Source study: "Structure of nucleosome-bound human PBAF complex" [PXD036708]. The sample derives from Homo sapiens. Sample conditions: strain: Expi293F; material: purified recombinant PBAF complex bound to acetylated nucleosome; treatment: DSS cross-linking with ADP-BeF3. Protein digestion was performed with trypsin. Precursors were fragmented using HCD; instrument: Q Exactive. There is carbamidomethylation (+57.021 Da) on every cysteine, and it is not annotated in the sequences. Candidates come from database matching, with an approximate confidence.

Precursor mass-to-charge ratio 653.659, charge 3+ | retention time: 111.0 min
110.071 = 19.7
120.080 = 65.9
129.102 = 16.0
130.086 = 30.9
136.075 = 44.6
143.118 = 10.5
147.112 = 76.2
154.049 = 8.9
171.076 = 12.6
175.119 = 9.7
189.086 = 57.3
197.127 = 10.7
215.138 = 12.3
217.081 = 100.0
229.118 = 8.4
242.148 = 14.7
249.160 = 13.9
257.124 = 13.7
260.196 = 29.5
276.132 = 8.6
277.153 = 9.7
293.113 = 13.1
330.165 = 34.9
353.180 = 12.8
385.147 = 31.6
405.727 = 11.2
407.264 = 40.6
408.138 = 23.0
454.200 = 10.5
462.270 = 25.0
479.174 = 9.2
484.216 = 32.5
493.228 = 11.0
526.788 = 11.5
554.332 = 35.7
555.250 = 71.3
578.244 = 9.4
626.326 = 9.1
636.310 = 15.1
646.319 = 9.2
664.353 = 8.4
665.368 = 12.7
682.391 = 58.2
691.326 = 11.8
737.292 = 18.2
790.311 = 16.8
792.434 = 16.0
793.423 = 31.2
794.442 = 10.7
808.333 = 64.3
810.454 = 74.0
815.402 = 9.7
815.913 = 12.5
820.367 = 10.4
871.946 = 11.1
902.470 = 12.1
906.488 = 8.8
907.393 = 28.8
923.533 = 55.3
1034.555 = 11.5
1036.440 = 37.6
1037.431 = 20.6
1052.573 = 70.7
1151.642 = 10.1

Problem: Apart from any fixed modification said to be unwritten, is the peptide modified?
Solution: None.

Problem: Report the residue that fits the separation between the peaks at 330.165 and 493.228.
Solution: The gap comes to 163.063. The residue that fits is tyrosine (Y), residue mass 163.063.

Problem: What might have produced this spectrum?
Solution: SEIYEDAVELQQFFIK [0.99]

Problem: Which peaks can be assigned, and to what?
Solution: Imm-F = 120.080, y1-18 = 129.102, y1-17 = 130.086, Imm-Y = 136.075, y1 = 147.112, a2 = 189.086, b2 = 217.081, int(VE) = 229.118, int(LQ) = 242.148, int(IY-28) = 249.160, int(QQ) = 257.124, y2 = 260.196, int(QF) = 276.132, int(IY) = 277.153, int(YE) = 293.113, b3 = 330.165, y6^2 = 405.727, y3 = 407.264, int(YED) = 408.138, y7^2 = 462.270, int(YEDA) = 479.174, b4 = 493.228, y8^2 = 526.788, y4 = 554.332, y5-17 = 665.368, y5 = 682.391, b6 = 737.292, y6-17 = 793.423, b7 = 808.333, y6 = 810.454, y13^2 = 815.402, y14^2 = 871.946, b8 = 907.393, y7 = 923.533, y8-18 = 1034.555, b9 = 1036.440, y8 = 1052.573, y9 = 1151.642

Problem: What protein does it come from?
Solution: Protein polybromo-1 (PBRM1, Q86U86), residues 859 to 874.

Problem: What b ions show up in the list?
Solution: b2, b3, b4, b6, b7, b8 and b9.

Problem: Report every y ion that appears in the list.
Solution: y1, y2, y3, y4, y5, y6, y7, y8, y9, y13 and y14.

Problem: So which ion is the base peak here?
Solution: The ion b2 gives the peak at m/z 217.081; it corresponds to the first 2 residues (SE), charge 1+.